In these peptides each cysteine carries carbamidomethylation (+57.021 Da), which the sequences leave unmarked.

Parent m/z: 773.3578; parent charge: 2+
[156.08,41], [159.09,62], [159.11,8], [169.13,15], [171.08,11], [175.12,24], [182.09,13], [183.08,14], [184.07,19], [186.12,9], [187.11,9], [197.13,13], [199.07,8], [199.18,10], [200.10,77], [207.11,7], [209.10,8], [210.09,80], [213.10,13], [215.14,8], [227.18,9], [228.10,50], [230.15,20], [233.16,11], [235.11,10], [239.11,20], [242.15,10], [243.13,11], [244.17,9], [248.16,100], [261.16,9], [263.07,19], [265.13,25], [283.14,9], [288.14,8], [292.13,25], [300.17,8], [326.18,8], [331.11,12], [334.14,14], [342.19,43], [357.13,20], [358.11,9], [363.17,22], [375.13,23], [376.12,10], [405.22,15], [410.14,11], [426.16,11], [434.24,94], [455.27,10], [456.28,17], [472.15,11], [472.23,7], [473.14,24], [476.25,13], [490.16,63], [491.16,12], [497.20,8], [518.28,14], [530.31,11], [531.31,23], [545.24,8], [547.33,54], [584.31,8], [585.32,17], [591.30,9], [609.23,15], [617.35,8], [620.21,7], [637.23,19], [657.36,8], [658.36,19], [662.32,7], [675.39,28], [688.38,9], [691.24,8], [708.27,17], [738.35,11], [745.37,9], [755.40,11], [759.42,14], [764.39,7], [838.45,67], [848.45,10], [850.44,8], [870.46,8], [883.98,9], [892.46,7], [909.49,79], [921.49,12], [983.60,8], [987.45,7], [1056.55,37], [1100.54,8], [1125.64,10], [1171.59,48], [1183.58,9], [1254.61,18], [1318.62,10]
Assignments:
248.16,y2
434.24,y3
547.33,y4
675.39,y5
838.45,y6
909.49,y7
1056.55,y8
1171.59,y9
375.13,b3
490.16,b4
637.23,b5
708.27,b6
230.15,y2-H2O
658.36,y5-NH3
892.46,y7-NH3
357.13,b3-H2O
358.11,b3-NH3
472.15,b4-H2O
473.14,b4-NH3
620.21,b5-NH3
691.24,b6-NH3
242.15,QL internal
288.14,WT internal
292.13,YQ internal
334.14,DFA internal
363.17,AYQ internal
405.22,YQL internal
476.25,AYQL internal
497.20,DFAY internal
591.30,YQLW internal
159.09,imm W
Best match: (+27.99)-NTMDFAYQLWTK
How sure: low
Observed mass: 1544.701 Da

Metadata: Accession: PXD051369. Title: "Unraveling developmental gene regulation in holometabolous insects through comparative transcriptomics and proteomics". The biological material was derived from Bombyx mori. Experimental condition: material: whole animal; time: pupa, day 3 post-pupation; stage: pupa. The protein sample was treated with trypsin for digestion. How were the spectra acquired? On Orbitrap Exploris 480, using HCD.